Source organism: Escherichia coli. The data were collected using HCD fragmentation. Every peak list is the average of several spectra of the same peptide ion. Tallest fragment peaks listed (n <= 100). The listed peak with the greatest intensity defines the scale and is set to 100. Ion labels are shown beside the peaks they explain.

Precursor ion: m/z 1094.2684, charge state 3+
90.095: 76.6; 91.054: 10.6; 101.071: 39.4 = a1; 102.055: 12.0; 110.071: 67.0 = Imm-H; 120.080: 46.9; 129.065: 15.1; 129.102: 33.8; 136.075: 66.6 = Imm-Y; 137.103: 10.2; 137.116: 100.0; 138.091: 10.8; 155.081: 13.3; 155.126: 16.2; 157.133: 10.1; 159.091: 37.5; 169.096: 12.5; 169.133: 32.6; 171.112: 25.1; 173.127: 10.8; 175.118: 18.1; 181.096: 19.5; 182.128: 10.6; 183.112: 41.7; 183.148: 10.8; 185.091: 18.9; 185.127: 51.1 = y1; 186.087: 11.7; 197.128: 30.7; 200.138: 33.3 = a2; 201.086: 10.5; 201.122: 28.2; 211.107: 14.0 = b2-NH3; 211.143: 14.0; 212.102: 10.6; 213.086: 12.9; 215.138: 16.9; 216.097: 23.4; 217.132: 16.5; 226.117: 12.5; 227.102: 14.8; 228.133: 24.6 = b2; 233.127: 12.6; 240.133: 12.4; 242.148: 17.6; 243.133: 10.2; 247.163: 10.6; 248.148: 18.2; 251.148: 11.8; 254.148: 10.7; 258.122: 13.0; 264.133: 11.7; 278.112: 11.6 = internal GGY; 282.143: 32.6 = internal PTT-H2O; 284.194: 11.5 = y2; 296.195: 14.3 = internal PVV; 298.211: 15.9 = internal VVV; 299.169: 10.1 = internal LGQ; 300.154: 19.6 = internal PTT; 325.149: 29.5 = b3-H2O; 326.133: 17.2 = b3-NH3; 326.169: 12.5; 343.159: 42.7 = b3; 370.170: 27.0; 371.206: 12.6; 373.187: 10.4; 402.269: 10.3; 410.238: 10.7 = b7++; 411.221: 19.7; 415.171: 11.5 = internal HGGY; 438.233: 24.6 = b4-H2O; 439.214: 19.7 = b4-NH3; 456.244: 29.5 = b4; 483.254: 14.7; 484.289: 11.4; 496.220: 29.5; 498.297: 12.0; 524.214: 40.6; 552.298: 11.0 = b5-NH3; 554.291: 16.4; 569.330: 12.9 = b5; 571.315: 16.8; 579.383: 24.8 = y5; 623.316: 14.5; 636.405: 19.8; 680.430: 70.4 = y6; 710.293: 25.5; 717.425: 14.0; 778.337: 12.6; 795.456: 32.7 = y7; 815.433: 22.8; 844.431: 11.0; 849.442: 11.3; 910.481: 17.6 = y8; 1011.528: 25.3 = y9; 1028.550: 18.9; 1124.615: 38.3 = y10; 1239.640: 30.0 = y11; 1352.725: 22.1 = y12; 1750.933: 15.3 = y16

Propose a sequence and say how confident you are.
QVDLIIHGGYLGQK(+8)PTTVIDLTDDTPVVVR(+10)
Confidence in the match: firm

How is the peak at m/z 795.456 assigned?
The peak at m/z 795.456 comes from y7, that is, the last 7 residues (DTPVVVR), charge 1+.